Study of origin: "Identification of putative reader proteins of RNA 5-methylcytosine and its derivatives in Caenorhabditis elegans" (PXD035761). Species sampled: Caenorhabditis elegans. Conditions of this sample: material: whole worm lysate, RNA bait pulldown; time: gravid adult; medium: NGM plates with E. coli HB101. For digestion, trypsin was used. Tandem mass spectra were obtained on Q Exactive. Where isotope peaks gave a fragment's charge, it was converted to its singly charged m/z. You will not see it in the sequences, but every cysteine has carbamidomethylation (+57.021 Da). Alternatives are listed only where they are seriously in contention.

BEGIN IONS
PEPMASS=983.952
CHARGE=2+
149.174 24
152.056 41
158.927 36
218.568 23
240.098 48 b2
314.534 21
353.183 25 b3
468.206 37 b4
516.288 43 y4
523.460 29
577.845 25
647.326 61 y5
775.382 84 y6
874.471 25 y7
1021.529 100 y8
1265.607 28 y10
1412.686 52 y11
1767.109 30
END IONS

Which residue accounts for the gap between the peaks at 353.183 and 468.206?
The gap is 115.023, which matches aspartate (D), residue mass 115.027.

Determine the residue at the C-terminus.
Arginine (R).

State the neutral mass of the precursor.
The neutral mass is 1965.889 Da, from (m/z − 1.00728) × 2.

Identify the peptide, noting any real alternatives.
  (-17.03)-QQLDSFDEFVQMNVQR	0.99